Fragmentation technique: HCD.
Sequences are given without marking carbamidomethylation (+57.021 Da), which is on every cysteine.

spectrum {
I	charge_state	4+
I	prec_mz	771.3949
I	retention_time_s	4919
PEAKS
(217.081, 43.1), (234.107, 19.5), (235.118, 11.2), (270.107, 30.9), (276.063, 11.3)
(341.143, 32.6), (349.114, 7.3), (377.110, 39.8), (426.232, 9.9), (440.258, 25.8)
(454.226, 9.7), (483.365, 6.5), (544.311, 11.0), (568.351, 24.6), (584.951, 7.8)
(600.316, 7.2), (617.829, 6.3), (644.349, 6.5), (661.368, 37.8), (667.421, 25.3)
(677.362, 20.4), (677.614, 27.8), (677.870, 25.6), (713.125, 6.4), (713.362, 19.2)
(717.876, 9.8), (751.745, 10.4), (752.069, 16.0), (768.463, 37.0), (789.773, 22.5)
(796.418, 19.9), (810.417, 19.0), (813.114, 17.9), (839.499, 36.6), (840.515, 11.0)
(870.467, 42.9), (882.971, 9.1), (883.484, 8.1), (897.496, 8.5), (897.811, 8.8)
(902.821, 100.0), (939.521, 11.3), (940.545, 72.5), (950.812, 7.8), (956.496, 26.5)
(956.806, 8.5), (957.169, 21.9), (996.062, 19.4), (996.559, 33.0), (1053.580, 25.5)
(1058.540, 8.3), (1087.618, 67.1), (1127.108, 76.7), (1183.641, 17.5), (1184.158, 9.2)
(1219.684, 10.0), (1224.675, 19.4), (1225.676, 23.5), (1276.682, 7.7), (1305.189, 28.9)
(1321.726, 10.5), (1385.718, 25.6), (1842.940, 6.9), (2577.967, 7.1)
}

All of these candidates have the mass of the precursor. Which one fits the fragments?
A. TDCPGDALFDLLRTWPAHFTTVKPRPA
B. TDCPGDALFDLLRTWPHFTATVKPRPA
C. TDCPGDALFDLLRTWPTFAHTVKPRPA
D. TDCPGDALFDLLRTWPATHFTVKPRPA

Chosen: B (TDCPGDALFDLLRTWPHFTATVKPRPA). How many b and y ions does each candidate match? 21 for A, 25 for B, 21 for C and 21 for D.

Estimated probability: 99%
Fragment annotation:
b2 217.081
internal PH 235.118
internal PGD 270.107
internal DC 276.063
internal PGDA 341.143
a3 349.114
b3 377.110
y4 440.258
internal PGDAL 454.226
y10++ 544.311
y5 568.351
y12++ 661.368
y6 667.421
y24++++ 677.362
y24++++ iso1 677.614
y24++++ iso2 677.870
y19+++ 751.745
y7 768.463
y14-NH3++ 796.418
y21+++ 813.114
y8 839.499
y23+++ 870.467
y15++ 882.971
y24+++ 902.821
y16++ 939.521
y9 940.545
y17++ 996.062
y17++ iso1 996.559
y18++ 1053.580
y10 1087.618
y19++ 1127.108
y20++ 1183.641
y11 1224.675
y11 iso1 1225.676
y22++ 1276.682
y23++ 1305.189
y12 1321.726